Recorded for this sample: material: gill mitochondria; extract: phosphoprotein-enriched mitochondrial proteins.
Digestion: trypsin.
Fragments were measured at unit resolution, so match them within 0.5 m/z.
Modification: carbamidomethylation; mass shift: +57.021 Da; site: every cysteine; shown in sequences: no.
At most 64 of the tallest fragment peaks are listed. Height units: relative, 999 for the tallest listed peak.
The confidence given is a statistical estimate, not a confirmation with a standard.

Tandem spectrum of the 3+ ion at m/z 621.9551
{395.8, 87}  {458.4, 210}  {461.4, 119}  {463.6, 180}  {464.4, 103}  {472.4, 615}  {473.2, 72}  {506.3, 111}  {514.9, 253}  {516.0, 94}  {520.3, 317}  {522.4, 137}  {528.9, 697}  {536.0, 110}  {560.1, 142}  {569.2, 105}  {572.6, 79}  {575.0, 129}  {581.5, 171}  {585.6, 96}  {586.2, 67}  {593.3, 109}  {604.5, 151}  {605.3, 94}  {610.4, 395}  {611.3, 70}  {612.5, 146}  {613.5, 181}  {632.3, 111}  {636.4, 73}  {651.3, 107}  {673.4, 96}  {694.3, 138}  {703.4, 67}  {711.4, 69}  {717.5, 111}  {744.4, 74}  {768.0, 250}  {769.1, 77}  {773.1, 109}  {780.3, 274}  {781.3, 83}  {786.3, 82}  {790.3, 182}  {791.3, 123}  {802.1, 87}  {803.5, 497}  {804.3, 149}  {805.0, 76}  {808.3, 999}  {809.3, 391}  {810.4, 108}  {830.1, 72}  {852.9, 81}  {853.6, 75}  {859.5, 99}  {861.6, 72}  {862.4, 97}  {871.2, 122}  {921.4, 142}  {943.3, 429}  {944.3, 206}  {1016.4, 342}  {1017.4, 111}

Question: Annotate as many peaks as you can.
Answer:
ion	m/z
y4	593.3
y5	694.3
y6	808.3
y7	921.4
y7^2+	461.4
y9^2+	575.0
y12^2+	744.4
y13^2+	802.1
b7	830.1
b8	943.3
b8^2+	472.4
b9^2+	528.9
b11^2+	636.4
b14^2+	859.5
y6-H2O	790.3
y6 isotope	809.3
b8 isotope	944.3

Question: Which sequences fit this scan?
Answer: NFDHAMNLINTWMEK
Certainty: firm
Runners-up: none found

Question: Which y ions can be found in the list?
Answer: y4, y5, y6, y7, y9, y12 and y13.

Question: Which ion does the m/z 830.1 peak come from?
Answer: The ion observed at m/z 830.1 is b7. It represents the first 7 residues (NFDHAMN), charge 1+.